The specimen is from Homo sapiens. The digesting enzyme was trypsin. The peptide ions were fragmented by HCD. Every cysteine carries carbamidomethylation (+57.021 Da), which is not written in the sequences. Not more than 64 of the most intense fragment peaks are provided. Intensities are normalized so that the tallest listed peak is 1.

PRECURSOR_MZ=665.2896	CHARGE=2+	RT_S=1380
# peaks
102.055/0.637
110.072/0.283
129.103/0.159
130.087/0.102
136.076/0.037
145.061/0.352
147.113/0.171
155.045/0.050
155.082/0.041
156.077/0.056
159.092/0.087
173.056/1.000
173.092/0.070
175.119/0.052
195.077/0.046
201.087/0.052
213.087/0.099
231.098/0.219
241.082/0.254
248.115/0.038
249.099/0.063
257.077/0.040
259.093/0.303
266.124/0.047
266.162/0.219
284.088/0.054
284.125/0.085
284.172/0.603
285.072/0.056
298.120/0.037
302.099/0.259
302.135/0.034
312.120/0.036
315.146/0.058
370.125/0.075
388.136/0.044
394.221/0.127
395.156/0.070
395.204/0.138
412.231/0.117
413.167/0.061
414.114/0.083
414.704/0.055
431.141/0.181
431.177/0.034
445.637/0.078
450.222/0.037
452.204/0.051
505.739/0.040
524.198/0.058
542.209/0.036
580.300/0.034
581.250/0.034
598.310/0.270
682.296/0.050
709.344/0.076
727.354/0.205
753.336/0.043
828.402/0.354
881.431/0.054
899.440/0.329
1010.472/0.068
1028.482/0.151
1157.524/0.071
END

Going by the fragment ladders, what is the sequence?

Neutral precursor mass: 1328.565 Da, from m/z 665.2896 at charge 2+.

Reading from the C-terminal end, the y series starts at water plus a proton (19.018):
y1 147.113: +128.095 = K
y2 284.172: +137.059 = H
y3 412.231: +128.059 = Q
y4 598.310: +186.079 = W
y5 727.354: +129.044 = E
y6 828.402: +101.048 = T
y7 899.440: +71.038 = A
y8 1028.482: +129.042 = E
y9 1157.524: +129.042 = E
Subtracting the last y ion from MH+: 172.05 = a gap that could be D + G

The b-ion series, read from the N-terminus, with a start of 1.007 (one proton):
b 173.056: +172.049 = a gap that could be D + G
b 302.099: +129.043 = E
b 431.141: +129.042 = E

Partial sequence: {172.049}EEATEWQHK.

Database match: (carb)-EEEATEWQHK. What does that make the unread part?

(carb)-E weighs 172.048, for the gap of 172.049.
Total: 1328.563 Da calculated, 1328.565 Da from the precursor.

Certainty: firm, 99%
Peak labels:
y1: 147.113
y2: 284.172
y3: 412.231
y4: 598.310
y5: 727.354
y6: 828.402
y6^2: 414.704
y7: 899.440
y7^2: 450.222
y8: 1028.482
y9: 1157.524
b1: 173.056
b2: 302.099
b3: 431.141
y1-H2O: 129.103
y1-NH3: 130.087
y2-H2O: 266.162
y3-H2O: 394.221
y3-NH3: 395.204
y4-H2O: 580.300
y5-H2O: 709.344
y7-H2O: 881.431
y8-H2O: 1010.472
y8-H2O^2: 505.739
b2-H2O: 284.088
a1: 145.061
AT-H2O internal: 155.082
AT internal: 173.092
EA internal: 201.087
TE-H2O internal: 213.087
TE internal: 231.098
EE-H2O internal: 241.082
EE internal: 259.093
QH internal: 266.124
EAT-H2O internal: 284.125
EAT internal: 302.135
WQ internal: 315.146
EEAT internal: 431.177
WQH internal: 452.204
EWQH internal: 581.250
Imm-E: 102.055
Imm-H: 110.072
Imm-W: 159.092